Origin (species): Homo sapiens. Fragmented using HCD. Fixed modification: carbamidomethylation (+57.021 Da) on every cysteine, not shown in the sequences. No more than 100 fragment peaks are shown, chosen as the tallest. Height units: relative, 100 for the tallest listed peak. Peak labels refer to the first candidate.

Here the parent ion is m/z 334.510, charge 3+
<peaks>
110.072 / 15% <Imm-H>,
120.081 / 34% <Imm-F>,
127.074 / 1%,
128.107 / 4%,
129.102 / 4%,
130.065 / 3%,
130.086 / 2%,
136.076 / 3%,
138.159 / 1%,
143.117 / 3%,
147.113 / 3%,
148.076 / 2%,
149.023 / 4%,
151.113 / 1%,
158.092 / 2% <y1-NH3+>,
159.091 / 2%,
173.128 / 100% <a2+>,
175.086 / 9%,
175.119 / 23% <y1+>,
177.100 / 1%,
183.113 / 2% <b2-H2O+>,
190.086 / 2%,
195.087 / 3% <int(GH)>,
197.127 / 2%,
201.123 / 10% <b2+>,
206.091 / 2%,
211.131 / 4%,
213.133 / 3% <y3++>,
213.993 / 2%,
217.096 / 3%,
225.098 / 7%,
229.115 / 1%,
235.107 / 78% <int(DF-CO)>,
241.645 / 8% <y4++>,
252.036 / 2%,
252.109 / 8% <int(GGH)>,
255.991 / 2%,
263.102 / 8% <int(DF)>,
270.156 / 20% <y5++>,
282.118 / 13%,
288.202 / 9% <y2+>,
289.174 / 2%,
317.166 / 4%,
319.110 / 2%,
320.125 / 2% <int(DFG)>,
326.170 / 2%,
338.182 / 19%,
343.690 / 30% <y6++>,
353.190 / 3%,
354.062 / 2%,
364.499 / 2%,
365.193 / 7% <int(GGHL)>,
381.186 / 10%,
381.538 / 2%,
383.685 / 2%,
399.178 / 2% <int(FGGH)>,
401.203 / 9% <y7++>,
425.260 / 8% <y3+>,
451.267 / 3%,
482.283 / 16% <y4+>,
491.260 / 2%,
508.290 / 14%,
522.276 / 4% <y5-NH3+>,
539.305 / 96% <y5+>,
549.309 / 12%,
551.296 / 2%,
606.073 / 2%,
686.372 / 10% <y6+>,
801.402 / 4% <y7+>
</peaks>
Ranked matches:
  SLDFGGHLR | secure
Mods: none | Formula: C44H68N14O13 | Explained intensity: 76% | Protein: tRNA (34-2'-O)-methyltransferase regulator WDR6 (WDR6, Q9NNW5) | Protein's organism: Homo sapiens | Measured neutral mass: 1000.508 Da | Order taken from the database: S1-L2